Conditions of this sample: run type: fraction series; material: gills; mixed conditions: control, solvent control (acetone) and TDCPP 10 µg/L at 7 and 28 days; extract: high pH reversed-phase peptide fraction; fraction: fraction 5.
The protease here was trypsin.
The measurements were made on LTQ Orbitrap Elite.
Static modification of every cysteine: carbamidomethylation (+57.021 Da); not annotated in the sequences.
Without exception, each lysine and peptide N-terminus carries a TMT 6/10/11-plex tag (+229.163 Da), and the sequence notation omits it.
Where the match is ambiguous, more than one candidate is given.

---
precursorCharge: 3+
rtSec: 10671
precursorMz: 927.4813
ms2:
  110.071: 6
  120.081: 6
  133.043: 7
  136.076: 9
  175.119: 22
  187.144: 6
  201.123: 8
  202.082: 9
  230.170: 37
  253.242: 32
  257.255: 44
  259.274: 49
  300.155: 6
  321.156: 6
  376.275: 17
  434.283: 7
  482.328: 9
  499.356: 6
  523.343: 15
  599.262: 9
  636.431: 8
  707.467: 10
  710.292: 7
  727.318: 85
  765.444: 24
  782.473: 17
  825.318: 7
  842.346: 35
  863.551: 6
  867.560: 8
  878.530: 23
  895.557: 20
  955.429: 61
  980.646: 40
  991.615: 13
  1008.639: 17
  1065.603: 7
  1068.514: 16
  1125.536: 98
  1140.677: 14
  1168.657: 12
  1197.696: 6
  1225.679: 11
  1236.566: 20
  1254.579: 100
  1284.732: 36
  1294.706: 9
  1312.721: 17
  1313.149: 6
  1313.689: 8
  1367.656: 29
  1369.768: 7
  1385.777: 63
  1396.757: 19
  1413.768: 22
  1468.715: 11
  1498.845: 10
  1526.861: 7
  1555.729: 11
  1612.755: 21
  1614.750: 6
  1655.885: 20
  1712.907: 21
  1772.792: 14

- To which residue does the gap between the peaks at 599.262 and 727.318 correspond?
  The gap comes to 128.056. The residue that fits is glutamine (Q), residue mass 128.059.

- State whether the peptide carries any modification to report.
  Negative.

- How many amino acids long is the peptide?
  The peptide has 22 residues.

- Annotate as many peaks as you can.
  133.043	imm. C(cam)
136.076	imm. Y
175.119	y1
230.170	whole tag
300.155	internal GEL
321.156	y2-NH3
482.328	b2-NH3
499.356	b2
599.262	y4
710.292	y5-NH3
727.318	y5
765.444	b5-NH3
782.473	b5
825.318	y6-NH3
842.346	y6
867.560	a6
878.530	b6-NH3
895.557	b6
955.429	y7
980.646	a7
991.615	b7-NH3
1008.639	b7
1068.514	y8
1125.536	y9
1140.677	a8
1168.657	b8
1197.696	a9
1225.679	b9
1236.566	y10-H2O
1254.579	y10
1284.732	a10
1294.706	b10-H2O
1312.721	b10
1367.656	y11
1385.777	a11
1396.757	b11-NH3
1413.768	b11
1468.715	y12
1526.861	b12
1555.729	y13
1612.755	y14
1655.885	b13
1712.907	b14
1772.792	y15

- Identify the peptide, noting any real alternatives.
  * LRPGELICGSTIEGILDQCTYR - 99%

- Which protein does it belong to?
  Doublecortin domain-containing protein (MGAL_10B034924, A0A8B6HHC7), residues 411 to 432.

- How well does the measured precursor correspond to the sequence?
  Theory gives m/z 927.4806; the error is then +0.8 ppm.

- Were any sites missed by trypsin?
  No site was missed.

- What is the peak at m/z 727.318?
  That's y5 at m/z 727.318, in other words the last 5 residues (QCTYR), charge 1+.